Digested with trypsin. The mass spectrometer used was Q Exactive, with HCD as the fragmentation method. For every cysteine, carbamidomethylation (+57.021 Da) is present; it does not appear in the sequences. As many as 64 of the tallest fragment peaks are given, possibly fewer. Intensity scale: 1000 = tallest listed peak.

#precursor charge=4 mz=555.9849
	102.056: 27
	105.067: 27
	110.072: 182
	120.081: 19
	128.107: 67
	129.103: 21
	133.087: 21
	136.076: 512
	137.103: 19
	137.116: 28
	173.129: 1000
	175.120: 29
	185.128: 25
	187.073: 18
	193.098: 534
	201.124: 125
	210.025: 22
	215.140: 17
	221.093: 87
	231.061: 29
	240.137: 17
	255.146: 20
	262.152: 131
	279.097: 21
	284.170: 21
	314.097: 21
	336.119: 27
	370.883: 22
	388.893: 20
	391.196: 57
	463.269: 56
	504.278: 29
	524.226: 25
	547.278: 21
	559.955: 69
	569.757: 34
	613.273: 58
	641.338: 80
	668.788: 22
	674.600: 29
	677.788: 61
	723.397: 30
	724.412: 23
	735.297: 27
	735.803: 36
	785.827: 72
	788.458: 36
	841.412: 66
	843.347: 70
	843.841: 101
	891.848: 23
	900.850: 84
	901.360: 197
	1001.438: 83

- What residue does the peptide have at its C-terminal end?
  R, that is, arginine.

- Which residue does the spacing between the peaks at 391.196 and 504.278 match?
  The two peaks differ by 113.082; this matches leucine or isoleucine (L/I), residue mass 113.084.

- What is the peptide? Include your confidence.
  SIGYDDTDESHCAEHIESR
Confidence in the match: very high

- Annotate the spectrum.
  175.120 y1 | 262.152 y2 | 391.196 y3 | 504.278 y4 | 641.338 y5 | 841.412 y7 | 1001.438 y8 | 569.757 y9^2+ | 613.273 y10^2+ | 677.788 y11^2+ | 735.297 y12^2+ | 785.827 y13^2+ | 524.226 y13^3+ | 843.347 y14^2+ | 900.850 y15^2+ | 201.124 b2 | 668.788 y11-18^2+ | 891.848 y15-18^2+ | 240.137 b3-18 | 173.129 a2 | 193.098 int(GY-28) | 221.093 int(GY) | 231.061 int(DD) | 279.097 int(YD) | 336.119 int(GYD) | 102.056 imm. E | 110.072 imm. H | 136.076 imm. Y | 735.803 y12^2+ 13C | 843.841 y14^2+ 13C